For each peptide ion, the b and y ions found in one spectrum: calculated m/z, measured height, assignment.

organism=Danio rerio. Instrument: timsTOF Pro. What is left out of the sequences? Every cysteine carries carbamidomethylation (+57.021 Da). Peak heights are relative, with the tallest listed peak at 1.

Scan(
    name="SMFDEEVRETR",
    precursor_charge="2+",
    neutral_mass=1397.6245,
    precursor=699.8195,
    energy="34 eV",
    masses=[918.464, 1224.520, 405.209, 610.218, 660.379, 1123.472, 276.167, 481.175, 789.421, 739.260, 994.430, 366.148, 561.310, 1180.559, 838.329],
    heights=[1.00, 0.85, 0.79, 0.65, 0.60, 0.54, 0.53, 0.47, 0.32, 0.25, 0.18, 0.17, 0.17, 0.14, 0.12],
    annotation=["y7", "b10", "y3", "b5", "y5", "b9", "y2", "b4", "y6", "b6", "b8", "b3", "y4", "y9", "b7"]
)

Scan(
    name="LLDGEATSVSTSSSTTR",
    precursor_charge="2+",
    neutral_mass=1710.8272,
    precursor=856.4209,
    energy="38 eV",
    masses=[599.304, 551.278, 925.458, 1012.491, 826.390, 399.224, 1113.538, 739.358, 700.351, 464.246, 1184.575, 1074.531, 377.214, 638.310, 886.452, 528.266, 1370.639, 342.202, 787.383, 973.484, 1485.666],
    heights=[1.00, 0.82, 0.72, 0.70, 0.69, 0.63, 0.60, 0.59, 0.58, 0.55, 0.53, 0.48, 0.28, 0.24, 0.23, 0.14, 0.13, 0.12, 0.12, 0.12, 0.11],
    annotation=["b6", "y5", "y9", "y10", "y8", "b4", "y11", "y7", "b7", "y4", "y12", "b11", "y3", "y6", "b9", "b5", "y14", "b3", "b8", "b10", "y15"]
)

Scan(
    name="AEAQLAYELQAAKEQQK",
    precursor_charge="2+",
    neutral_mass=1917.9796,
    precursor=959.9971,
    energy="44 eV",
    masses=[1172.627, 532.273, 876.410, 513.267, 930.500, 400.183, 660.367, 802.442, 1406.727, 584.304, 731.405, 1043.584, 747.367, 989.494, 403.230, 1117.552, 1188.589, 1335.690, 1644.823],
    heights=[1.00, 0.97, 0.85, 0.73, 0.71, 0.69, 0.69, 0.64, 0.61, 0.53, 0.53, 0.39, 0.36, 0.31, 0.17, 0.17, 0.15, 0.15, 0.15],
    annotation=["y10", "y4", "b8", "b5", "y8", "b4", "y5", "y7", "y12", "b6", "y6", "y9", "b7", "b9", "y3", "b10", "b11", "y11", "b15"]
)

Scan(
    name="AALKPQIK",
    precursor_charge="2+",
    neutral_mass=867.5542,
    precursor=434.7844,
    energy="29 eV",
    masses=[485.308, 613.403, 726.487, 388.255, 260.197, 481.313, 256.166, 797.524, 722.456, 609.372, 384.261],
    heights=[1.00, 0.56, 0.26, 0.11, 0.11, 0.07, 0.06, 0.05, 0.03, 0.01, 0.01],
    annotation=["y4", "y5", "y6", "y3", "y2", "b5", "b3", "y7", "b7", "b6", "b4"]
)

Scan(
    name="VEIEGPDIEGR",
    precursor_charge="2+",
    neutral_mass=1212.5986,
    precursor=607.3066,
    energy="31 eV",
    masses=[743.368, 474.267, 686.347, 872.411, 361.183, 985.495, 229.118, 232.140, 589.294, 471.245, 528.266, 625.319, 342.202, 740.346, 1114.537],
    heights=[1.00, 0.74, 0.71, 0.60, 0.29, 0.26, 0.23, 0.21, 0.21, 0.17, 0.14, 0.14, 0.09, 0.05, 0.04],
    annotation=["y7", "y4", "y6", "y8", "y3", "y9", "b2", "y2", "y5", "b4", "b5", "b6", "b3", "b7", "y10"]
)

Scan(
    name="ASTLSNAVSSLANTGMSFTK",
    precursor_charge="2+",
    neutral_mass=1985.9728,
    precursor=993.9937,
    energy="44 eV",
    masses=[482.261, 460.240, 885.413, 248.160, 260.124, 395.229, 1527.747, 1069.535, 1156.567, 613.301, 744.389, 956.451, 1102.574, 574.283, 373.208, 670.323, 1243.599, 771.371, 1614.779, 918.453, 645.320, 831.421, 1342.667],
    heights=[1.00, 0.85, 0.58, 0.55, 0.55, 0.54, 0.53, 0.49, 0.49, 0.48, 0.44, 0.44, 0.43, 0.41, 0.38, 0.29, 0.29, 0.25, 0.22, 0.21, 0.14, 0.11, 0.11],
    annotation=["y4", "b5", "y8", "y2", "b3", "y3", "y15", "y10", "y11", "y5", "b8", "y9", "b12", "b6", "b4", "y6", "y12", "y7", "y16", "b10", "b7", "b9", "y13"]
)

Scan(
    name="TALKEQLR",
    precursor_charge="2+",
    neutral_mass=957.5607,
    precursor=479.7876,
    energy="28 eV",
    masses=[545.304, 786.483, 416.262, 673.399, 288.203],
    heights=[1.00, 0.55, 0.32, 0.30, 0.05],
    annotation=["y4", "y6", "y3", "y5", "y2"]
)

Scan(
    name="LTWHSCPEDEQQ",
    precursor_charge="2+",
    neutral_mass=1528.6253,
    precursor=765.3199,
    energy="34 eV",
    masses=[745.300, 538.277, 785.340, 401.218, 648.247, 992.363, 519.205, 905.331, 275.135, 882.393, 625.309, 1383.563, 1126.462, 1255.505, 1011.435, 1129.422, 404.178],
    heights=[1.00, 0.90, 0.79, 0.62, 0.62, 0.53, 0.46, 0.38, 0.37, 0.31, 0.30, 0.30, 0.26, 0.25, 0.14, 0.12, 0.11],
    annotation=["y6", "b4", "b6", "b3", "y5", "y8", "y4", "y7", "y2", "b7", "b5", "b11", "b9", "b10", "b8", "y9", "y3"]
)

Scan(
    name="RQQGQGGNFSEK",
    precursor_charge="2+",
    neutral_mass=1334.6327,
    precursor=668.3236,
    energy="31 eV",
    masses=[681.320, 973.460, 738.342, 276.155, 470.247, 712.349, 1060.492, 624.299, 510.256, 413.226, 363.187, 285.167, 655.327, 923.422, 598.306, 826.391, 1051.480],
    heights=[1.00, 0.75, 0.72, 0.68, 0.68, 0.63, 0.63, 0.60, 0.53, 0.49, 0.47, 0.39, 0.35, 0.19, 0.18, 0.16, 0.16],
    annotation=["y6", "b9", "y7", "y2", "b4", "b7", "b10", "y5", "y4", "b3", "y3", "b2", "b6", "y9", "b5", "b8", "y10"]
)